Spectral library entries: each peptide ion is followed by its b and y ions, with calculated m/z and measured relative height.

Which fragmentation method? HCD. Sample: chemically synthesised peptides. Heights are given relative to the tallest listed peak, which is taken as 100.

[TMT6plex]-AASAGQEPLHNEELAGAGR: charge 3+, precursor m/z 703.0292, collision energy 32
175.119=8% y1+
232.140=5% y2+
301.207=7% b1+
303.178=4% y3+
360.199=14% y4+
372.244=8% b2+
431.236=17% y5+
459.276=10% b3+
527.257=100% y10++
530.314=26% b4+
544.320=19% y6+
583.799=6% y11++
587.335=22% b5+
596.320=34% b10++
632.326=76% y12++
653.341=24% b11++
673.363=23% y7+
696.847=4% y13++
715.394=38% b6+
717.862=17% b12++
782.384=22% b13++
789.387=4% y15++
802.405=28% y8+
824.906=3% y16++
838.926=10% b14++
844.436=89% b7+
868.422=2% y17++
874.444=7% b15++
902.955=5% b16++
903.940=4% y18++
916.448=69% y9+
938.474=3% b17++
941.489=6% b8+
966.984=3% b18++
1053.507=31% y10+
1054.573=39% b9+
1166.591=8% y11+
1263.644=19% y12+
1392.687=2% y13+

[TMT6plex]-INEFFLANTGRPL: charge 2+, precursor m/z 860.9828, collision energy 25
229.155=15% y2+
343.254=26% b1+
442.277=3% y4+
457.297=8% b2+
543.325=4% y5+
586.340=16% b3+
657.368=6% y6+
728.405=11% y7+
733.408=12% b4+
746.909=100% b11++
795.435=4% b12++
841.489=11% y8+
880.477=11% b5+
988.557=7% y9+
993.561=9% b6+
1064.598=9% b7+
1135.626=11% y10+
1178.641=3% b8+
1264.668=3% y11+
1279.688=2% b9+
1378.711=17% y12+

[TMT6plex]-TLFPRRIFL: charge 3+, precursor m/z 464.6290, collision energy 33
132.102=14% y1+
279.170=12% y2+
331.218=18% b1+
401.258=5% y6++
422.766=5% b5++
444.302=100% b2+
474.793=3% y7++
500.816=8% b6++
531.335=6% y8++
548.355=9% y4+
591.370=13% b3+
688.423=6% b4+
801.509=1% y6+

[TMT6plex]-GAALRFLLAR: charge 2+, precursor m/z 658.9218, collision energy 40
175.119=100% y1+
246.156=7% y2+
287.192=12% b1+
349.729=11% b5++
358.229=15% b2+
359.240=6% y3+
388.250=3% y6++
423.263=4% b6++
429.266=23% b3+
444.793=3% y7++
472.324=6% y4+
479.805=8% b7++
480.311=7% y8++
536.347=12% b8++
542.350=14% b4+
571.866=10% b9++
619.393=15% y5+
698.451=6% b5+
845.519=3% b6+
888.578=4% y7+
958.604=7% b7+
1071.688=13% b8+

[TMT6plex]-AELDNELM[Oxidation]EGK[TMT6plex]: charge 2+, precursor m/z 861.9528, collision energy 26
301.207=21% b1+
376.276=13% y1+
430.250=34% b2+
433.297=51% y2+
543.334=20% b3+
562.340=18% y3+
658.361=100% b4+
709.375=14% y4+
772.404=11% b5+
822.459=19% y5+
901.446=27% b6+
951.502=7% y6+
1014.531=19% b7+
1065.545=51% y7+
1161.566=7% b8+
1180.572=14% y8+
1290.609=20% b9+
1293.656=14% y9+
1347.630=5% b10+
1422.698=10% y10+

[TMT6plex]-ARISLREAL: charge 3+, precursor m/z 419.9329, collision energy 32
132.102=80% y1+
203.139=20% y2+
229.158=100% b2++
301.207=20% b1+
385.758=40% b5++
488.283=40% y4+
601.367=40% y5+
688.399=80% y6+
801.483=20% y7+

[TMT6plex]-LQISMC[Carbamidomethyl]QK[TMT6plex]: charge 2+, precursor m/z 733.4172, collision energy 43
343.254=79% b1+
376.276=36% y1+
471.313=100% b2+
504.334=17% y2+
584.397=21% b3+
664.365=23% y3+
671.429=29% b4+
795.405=8% y4+
802.469=7% b5+
882.438=20% y5+
962.500=3% b6+
995.522=6% y6+
1123.580=4% y7+

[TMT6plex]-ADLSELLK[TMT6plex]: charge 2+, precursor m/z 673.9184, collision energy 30
301.207=29% b1+
376.276=63% y1+
416.234=100% b2+
489.360=29% y2+
529.318=26% b3+
602.444=31% y3+
616.350=17% b4+
731.486=15% y4+
745.393=39% b5+
818.518=36% y5+
858.477=35% b6+
931.603=57% y6+
971.561=33% b7+
1046.630=22% y7+

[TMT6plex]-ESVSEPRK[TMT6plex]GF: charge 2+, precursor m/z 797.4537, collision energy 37
359.213=20% b1+
417.263=12% y5++
446.245=18% b2+
507.775=2% b7++
545.313=11% b3+
580.366=11% y3+
618.351=13% y9++
632.345=18% b4+
714.914=7% b9++
761.388=52% b5+
833.519=100% y5+
962.562=3% y6+
1014.542=3% b7+
1049.594=13% y7+
1148.662=5% y8+
1235.695=22% y9+

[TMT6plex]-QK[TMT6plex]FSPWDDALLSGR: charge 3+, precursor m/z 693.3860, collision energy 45
120.081=8% Imm-F
175.119=46% y1+
232.140=13% y2+
319.172=17% y3+
358.229=43% b1+
431.781=26% b3++
432.257=17% y4+
475.297=39% b4++
523.824=3% b5++
545.341=14% y5+
616.378=100% y6+
616.863=5% b6++
674.377=22% b7++
715.487=11% b2+
731.405=60% y7+
731.890=71% b8++
767.409=10% b9++
846.432=18% y8+
860.965=3% y13++
862.555=7% b3+
949.587=7% b4+
952.520=1% b13++
1032.511=12% y9+
1129.564=21% y10+
1216.596=9% y11+
1363.664=7% y12+
1462.773=2% b8+

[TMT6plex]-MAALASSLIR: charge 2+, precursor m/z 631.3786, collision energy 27
175.119=100% y1+
361.211=62% b1+
432.248=30% b2+
503.285=23% b3+
575.351=19% y5+
616.369=34% b4+
646.388=23% y6+
687.406=18% b5+
759.472=7% y7+
830.509=27% y8+
861.470=17% b7+
901.547=48% y9+
974.554=23% b8+
1087.638=30% b9+